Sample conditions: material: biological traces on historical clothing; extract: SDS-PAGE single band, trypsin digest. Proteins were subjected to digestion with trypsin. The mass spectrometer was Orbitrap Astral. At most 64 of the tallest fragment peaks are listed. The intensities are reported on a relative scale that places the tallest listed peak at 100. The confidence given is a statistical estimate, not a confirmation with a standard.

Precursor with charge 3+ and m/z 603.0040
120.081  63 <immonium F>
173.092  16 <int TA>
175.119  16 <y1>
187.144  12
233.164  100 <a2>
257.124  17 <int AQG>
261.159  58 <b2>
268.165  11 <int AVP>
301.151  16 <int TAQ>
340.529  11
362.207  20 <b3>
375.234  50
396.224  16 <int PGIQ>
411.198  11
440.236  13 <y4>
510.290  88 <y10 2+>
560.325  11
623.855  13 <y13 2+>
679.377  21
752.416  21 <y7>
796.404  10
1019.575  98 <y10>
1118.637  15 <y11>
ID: FITAQGAVPGIQLAHAGR - strong
Modified residues: none
Molecular formula: C81H131N25O22
Calculated monoisotopic mass: 1805.9901 Da
Precursor mass error: +0.1 ppm
Share of listed intensity explained: 82%
Cleavages seen: 8 of 17
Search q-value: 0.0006
Measured neutral mass: 1805.990 Da